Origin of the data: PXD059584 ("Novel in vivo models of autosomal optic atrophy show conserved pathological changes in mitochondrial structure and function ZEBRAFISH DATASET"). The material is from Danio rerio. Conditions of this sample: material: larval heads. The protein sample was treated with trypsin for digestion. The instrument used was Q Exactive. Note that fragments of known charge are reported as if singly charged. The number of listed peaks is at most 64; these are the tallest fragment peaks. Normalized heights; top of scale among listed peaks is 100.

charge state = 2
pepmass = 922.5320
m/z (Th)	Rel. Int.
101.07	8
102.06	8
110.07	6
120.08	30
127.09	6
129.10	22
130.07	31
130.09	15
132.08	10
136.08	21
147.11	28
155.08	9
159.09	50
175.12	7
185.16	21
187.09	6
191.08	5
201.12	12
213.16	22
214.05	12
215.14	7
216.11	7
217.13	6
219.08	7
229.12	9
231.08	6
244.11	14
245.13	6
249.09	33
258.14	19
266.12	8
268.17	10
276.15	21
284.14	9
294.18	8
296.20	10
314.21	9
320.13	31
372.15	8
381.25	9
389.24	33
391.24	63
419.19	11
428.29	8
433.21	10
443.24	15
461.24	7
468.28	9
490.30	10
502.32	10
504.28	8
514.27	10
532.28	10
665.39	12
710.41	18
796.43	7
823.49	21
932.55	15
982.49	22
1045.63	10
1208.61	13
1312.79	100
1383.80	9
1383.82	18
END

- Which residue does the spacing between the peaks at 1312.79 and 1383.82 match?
  The spacing of 71.03 matches alanine (A), whose residue mass is 71.04.

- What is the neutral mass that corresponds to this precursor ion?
  1843.049 Da; that is (m/z − 1.00728) times 2.

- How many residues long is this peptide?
  17 amino acid residues.

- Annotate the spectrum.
  y1 147.11
y2 294.18
y3 391.24
y4 490.30
y8 932.55
y9 1045.63
y12 1312.79
y13 1383.82
b2 213.16
b3 314.21
b4 461.24
b5 532.28
y1-H2O 129.10
y1-NH3 130.09
b3-H2O 296.20
b5-CH4SO 468.28
b5-H2O 514.27
a2 185.16
a5 504.28
int(PGL) 268.17
int(TM[+15.9949]A) 320.13
int(PGLI) 381.25
int(LTM[+15.9949]A) 433.21
immonium E 102.06
immonium F 120.08

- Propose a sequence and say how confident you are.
  1) VLTM[+15.9949]APGLISLEIVPFK	99%

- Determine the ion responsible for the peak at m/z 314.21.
  m/z 314.21 is b3: the first 3 residues (VLT), charge 1+.

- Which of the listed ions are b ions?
  b2, b3, b4 and b5.

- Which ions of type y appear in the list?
  y1, y2, y3, y4, y8, y9, y12 and y13.